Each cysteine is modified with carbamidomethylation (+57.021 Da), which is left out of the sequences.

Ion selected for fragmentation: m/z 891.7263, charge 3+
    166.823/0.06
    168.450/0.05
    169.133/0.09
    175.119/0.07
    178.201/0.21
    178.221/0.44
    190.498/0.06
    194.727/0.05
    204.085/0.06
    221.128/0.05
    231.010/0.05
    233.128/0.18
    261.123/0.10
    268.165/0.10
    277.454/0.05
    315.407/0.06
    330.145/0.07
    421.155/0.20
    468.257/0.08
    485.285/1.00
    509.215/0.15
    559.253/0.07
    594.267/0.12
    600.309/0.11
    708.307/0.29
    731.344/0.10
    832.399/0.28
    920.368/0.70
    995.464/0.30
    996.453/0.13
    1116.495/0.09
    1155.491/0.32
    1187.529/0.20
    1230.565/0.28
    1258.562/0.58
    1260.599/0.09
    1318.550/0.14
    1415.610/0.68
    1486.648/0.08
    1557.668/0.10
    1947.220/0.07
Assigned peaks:
y1	175.119
y4	485.285
y5	600.309
y6	731.344
y7	832.399
y8	995.464
y9	1155.491
y10	1318.550
y11	1415.610
y11 2+	708.307
y12	1486.648
y13	1557.668
b7	920.368
b8 2+	509.215
b9	1116.495
b10	1187.529
b10 2+	594.267
b11	1258.562
y4-NH3	468.257
a11	1230.565
internal-PY-CO	233.128
internal-PY	261.123
internal-PVA	268.165
internal-PYC	421.155
Proposed sequence: NYCRNPDPVAAPYCYTMDPNVR
How sure: 0.99
Alternatives: n/a
Molecular formula: C114H169N33O36S3 | Theoretical neutral mass: 2672.1570 Da | Precursor mass error: +0.0 ppm | Matched intensity: 79% | Bond coverage: 13 of 21

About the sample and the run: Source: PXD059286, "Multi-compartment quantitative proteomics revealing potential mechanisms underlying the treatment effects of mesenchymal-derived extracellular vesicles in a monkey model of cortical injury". Derived from Macaca mulatta. Aged female rhesus monkeys received a cortical injury to the hand area of primary motor cortex and were given intravenous vehicle (PBS) or mesenchymal stromal cell-derived extracellular vesicles; brain tissue, CSF and plasma proteomes were profiled over time. These runs are depleted plasma collected 14 days after injury, before the second infusion, from six monkeys. High Select depletion of abundant plasma proteins, detergent-cocktail extraction, precipitation and on-pellet trypsin digestion (SEPOD); nano-LC on 65 cm CSH C18 column, 180 min gradient, Orbitrap Fusion Lumos DDA, 240k MS1, HCD MS2 in Orbitrap. Experimental condition: material: depleted plasma; health: cortical injury of primary motor cortex; time: 14 days after injury (before second infusion). The proteins were cleaved with trypsin. MS/MS on Orbitrap Fusion Lumos, fragmentation by HCD.